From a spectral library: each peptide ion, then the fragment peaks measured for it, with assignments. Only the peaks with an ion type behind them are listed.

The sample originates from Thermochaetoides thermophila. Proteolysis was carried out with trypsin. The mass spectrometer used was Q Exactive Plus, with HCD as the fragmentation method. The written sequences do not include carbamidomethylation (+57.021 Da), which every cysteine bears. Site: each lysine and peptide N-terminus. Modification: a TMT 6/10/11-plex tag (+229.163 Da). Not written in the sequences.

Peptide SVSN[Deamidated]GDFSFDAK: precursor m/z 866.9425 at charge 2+
230.169 898 whole tag
289.206 68 a1
317.201 348 b1
376.274 376 y1
388.274 130 a2
416.270 218 b2
447.311 999 y2
503.302 124 b3
545.311 87 y3-NH3
562.339 150 y3
618.328 762 b4
675.351 67 b5
709.406 109 y4
790.377 649 b6
796.436 161 y5
857.935 432 precursor-H2O^2
909.444 57 a7
937.446 112 b7
943.505 449 y6
1024.471 99 b8
1058.530 53 y7
1115.553 565 y8
1153.525 56 b9-H2O
1171.539 91 b9
1230.573 87 y9
1286.570 728 b10
1317.614 237 y10
1357.599 91 b11
1416.673 105 y11
Est. probability: 99%

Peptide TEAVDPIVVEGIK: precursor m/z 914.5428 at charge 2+
230.169 691 whole tag
331.217 72 b1
376.274 462 y1
460.260 186 b2
489.358 86 y2
531.295 219 b3
546.380 250 y3
630.367 140 b4
675.420 139 y4
745.391 999 b5
774.492 152 y5
873.558 90 y6
955.522 91 b7
956.526 91 b7 13C
1054.598 82 b8
1083.693 392 y8
1198.723 77 y9
Est. probability: 99%

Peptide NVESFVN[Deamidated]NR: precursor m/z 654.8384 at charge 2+
112.086 52 Imm-R-NH3
120.080 154 Imm-F
158.092 72 y1-NH3
175.118 225 y1
230.169 524 whole tag
272.134 138 y2-NH3
289.161 999 y2
344.212 181 b1
415.285 66 a2
443.279 88 b2
572.321 177 b3
645.831 58 precursor-H2O^2
646.323 146 precursor-NH3^2
659.353 182 b4
737.353 85 y6
778.430 59 a5
788.414 49 b5-H2O
806.421 201 b5
866.390 79 y7
905.494 92 b6
965.468 82 y8
1020.518 716 b7
1134.551 62 b8
Est. probability: 99%